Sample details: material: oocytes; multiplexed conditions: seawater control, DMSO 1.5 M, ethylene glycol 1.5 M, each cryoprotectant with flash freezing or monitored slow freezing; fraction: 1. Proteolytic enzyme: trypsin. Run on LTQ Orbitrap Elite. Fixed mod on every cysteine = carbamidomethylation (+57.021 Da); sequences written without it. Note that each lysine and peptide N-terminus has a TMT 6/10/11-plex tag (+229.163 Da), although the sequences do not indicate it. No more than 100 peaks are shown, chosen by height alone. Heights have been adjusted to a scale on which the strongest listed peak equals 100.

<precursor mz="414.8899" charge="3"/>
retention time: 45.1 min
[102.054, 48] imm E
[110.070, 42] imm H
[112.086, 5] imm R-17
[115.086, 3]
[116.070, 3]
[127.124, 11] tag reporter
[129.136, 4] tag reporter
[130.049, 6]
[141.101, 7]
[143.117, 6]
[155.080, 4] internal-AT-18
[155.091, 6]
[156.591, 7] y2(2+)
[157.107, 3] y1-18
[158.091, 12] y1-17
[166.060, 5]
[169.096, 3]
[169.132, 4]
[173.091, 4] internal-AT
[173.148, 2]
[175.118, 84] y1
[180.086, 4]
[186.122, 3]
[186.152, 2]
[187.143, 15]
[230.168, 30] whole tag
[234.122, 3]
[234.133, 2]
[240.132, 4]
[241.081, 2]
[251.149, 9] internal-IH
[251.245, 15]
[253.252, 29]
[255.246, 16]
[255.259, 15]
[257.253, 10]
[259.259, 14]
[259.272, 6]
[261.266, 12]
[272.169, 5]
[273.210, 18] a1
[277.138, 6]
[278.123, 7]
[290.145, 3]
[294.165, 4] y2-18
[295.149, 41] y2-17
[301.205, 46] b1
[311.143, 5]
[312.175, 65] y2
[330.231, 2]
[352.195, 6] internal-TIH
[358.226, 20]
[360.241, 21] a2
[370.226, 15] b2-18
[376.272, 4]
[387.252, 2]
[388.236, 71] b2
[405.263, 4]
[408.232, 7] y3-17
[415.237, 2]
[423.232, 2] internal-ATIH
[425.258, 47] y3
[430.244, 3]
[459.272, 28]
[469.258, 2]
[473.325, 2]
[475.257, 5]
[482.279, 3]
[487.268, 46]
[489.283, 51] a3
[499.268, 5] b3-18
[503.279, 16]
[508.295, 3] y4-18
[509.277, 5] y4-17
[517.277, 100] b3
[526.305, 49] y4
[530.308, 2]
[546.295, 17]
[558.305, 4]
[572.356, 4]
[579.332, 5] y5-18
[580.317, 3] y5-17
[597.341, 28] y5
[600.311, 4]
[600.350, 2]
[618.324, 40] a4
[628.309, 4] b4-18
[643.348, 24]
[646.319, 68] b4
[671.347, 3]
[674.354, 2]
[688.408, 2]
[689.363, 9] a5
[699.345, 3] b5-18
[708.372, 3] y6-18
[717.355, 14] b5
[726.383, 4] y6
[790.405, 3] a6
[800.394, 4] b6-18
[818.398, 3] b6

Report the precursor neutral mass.
Evaluating 3 × (m/z − 1.00728) gives 1241.648 Da.

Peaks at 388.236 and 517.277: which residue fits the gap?
The spacing of 129.041 matches glutamate (E), whose residue mass is 129.043.

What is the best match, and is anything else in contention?
ASEEATIHR 99%

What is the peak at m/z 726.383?
The ion at m/z 726.383 is y6, corresponding to the last 6 residues (EATIHR), charge 1+.

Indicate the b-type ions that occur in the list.
b1, b2, b3, b4, b5 and b6.